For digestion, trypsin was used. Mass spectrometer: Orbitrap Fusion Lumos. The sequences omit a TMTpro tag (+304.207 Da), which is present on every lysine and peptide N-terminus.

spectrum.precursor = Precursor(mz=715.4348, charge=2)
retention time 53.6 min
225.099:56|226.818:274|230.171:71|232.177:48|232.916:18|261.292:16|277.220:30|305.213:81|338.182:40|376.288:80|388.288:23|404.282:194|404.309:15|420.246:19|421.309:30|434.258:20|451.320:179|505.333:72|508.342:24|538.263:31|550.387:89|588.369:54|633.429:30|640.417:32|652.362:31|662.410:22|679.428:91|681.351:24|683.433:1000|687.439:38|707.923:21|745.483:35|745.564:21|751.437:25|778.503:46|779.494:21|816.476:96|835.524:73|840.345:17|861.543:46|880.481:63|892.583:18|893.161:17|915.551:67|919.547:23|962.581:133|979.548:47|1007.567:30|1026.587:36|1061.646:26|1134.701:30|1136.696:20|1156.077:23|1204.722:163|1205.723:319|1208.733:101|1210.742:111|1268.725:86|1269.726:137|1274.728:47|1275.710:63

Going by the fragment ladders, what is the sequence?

With a charge of 2+, the precursor at m/z 715.4348 amounts to 1428.855 Da as a neutral molecule.

y ions: C-terminus first, starting mass water plus a proton (19.018):
y1 451.320: +432.302 = K(+304.21)
y2 550.387: +99.067 = V
y3 679.428: +129.041 = E
y4 778.503: +99.075 = V
y6 1026.587: +248.084 = a gap that could be M(+15.99) + T
Spacing between the final y ion and MH+: 403.28 = V with the terminal +304.21

b series, read from the N-terminus, beginning at a proton (1.007):
b1 404.282: +403.275 = V with the terminal +304.21
b2 505.333: +101.051 = T
b3 652.362: +147.029 = M(+15.99)
b4 751.437: +99.075 = V
b5 880.481: +129.044 = E
b6 979.548: +99.067 = V
Spacing between the final b ion and MH+ minus water: 432.30 = K(+304.21)

The peptide in the match is VTM(ox)VEVK, at 1428.851 Da by calculation.

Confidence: 0.99
Marked peaks: 683.43 is parent-CH4SO²⁺ | 404.28 is b1 | 451.32 is y1 | 962.58 is y6-CH4SO | 816.48 is b5-CH4SO | 679.43 is y3 | 550.39 is y2 | 305.21 is intact tag | 376.29 is a1 | 505.33 is b2 | 915.55 is b6-CH4SO | 880.48 is b5 | 588.37 is b3-CH4SO | 979.55 is b6 | 861.54 is y5-CH4SO | 778.50 is y4 | 687.44 is b4-CH4SO | 1026.59 is y6 | 652.36 is b3 | 751.44 is b4 | 662.41 is y3-NH3